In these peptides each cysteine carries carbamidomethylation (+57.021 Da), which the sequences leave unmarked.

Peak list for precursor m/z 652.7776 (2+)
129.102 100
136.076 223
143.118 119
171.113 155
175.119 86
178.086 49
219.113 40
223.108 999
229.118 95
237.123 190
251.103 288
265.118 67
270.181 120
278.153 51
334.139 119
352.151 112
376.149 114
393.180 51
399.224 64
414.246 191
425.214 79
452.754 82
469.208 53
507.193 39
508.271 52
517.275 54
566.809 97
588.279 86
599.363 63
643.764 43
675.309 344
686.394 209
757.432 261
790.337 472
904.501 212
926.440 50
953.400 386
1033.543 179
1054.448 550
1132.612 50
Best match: SYTYDSYYSR (confidence 99%)
PTMs: none
Molecular formula: C59H77N13O21
Calculated monoisotopic mass: 1303.5357 Da
Bond coverage: 7 of 9
Protein: NK-tumor recognition protein (NKTR, P30414)
Taxon: Homo sapiens
Peaks accounted for:
- 136.076: immonium Y
- 175.119: y1
- 223.108: a2
- 237.123: YT-CO internal
- 251.103: b2
- 265.118: YT internal
- 334.139: b3-H2O
- 352.151: b3
- 425.214: y3
- 588.279: y4
- 643.764: p-H2O++
- 675.309: y5
- 790.337: y6
- 953.400: y7
- 1054.448: y8

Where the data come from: The sample is from Homo sapiens. The sample: strain: HEK293T; material: cells. Peptides were generated by digestion with trypsin. Fragmentation mode: HCD.